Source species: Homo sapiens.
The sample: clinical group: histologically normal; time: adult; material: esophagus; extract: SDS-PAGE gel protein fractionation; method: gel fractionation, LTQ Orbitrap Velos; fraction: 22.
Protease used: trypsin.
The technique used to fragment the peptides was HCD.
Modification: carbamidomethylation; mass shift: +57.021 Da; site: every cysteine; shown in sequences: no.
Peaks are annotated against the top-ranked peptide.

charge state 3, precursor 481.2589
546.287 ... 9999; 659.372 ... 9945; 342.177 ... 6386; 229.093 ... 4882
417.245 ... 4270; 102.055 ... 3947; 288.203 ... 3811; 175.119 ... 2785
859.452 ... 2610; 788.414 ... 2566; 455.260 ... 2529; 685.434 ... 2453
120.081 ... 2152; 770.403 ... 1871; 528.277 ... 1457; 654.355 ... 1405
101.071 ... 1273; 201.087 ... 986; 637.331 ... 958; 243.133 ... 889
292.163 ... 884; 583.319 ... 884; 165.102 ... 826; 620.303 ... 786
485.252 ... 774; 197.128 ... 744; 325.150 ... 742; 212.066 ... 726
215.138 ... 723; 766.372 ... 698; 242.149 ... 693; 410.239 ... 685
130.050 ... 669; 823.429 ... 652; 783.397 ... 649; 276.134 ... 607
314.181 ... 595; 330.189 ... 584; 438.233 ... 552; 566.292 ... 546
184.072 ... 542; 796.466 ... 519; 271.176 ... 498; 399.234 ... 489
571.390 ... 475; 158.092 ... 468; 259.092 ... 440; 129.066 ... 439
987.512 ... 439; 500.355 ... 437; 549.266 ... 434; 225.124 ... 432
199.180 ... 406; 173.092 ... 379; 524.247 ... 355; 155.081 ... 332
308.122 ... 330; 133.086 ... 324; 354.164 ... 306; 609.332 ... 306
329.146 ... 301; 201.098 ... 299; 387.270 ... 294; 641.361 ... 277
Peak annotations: 101.07 = immonium Q, 102.06 = immonium E, 158.09 = y1-NH3, 173.09 = int(AE-CO), 175.12 = y1, 201.09 = int(AE), 201.10 = a2, 212.07 = b2-NH3, 215.14 = int(EL-CO), 225.12 = int(EL-H2O), 229.09 = b2, 242.15 = int(LQ), 243.13 = int(EL), 259.09 = int(EE), 271.18 = y2-NH3, 288.20 = y2, 314.18 = a3, 325.15 = b3-NH3, 329.15 = int(QAE), 330.19 = y5^2+, 342.18 = b3, 399.23 = y3-H2O, 417.25 = y3, 438.23 = b4-NH3, 455.26 = b4, 485.25 = y8-H2O^2+, 528.28 = y4-H2O, 546.29 = y4, 566.29 = b5-NH3, 583.32 = b5, 637.33 = b6-NH3, 641.36 = y5-H2O, 654.36 = b6, 659.37 = y5, 766.37 = b7-NH3, 770.40 = y6-H2O, 783.40 = b7, 788.41 = y6, 859.45 = y7, 987.51 = y8
Potential peptides:
#1 NNLLQAELEELR [probable]
Modified residues: none
Formula: C61H104N18O22
Monoisotopic mass: 1440.7573 Da
Precursor mass error: -1.7 ppm
Matched intensity: 82%
Bonds covered: 10 of 11
Neutral mass: 1440.755 Da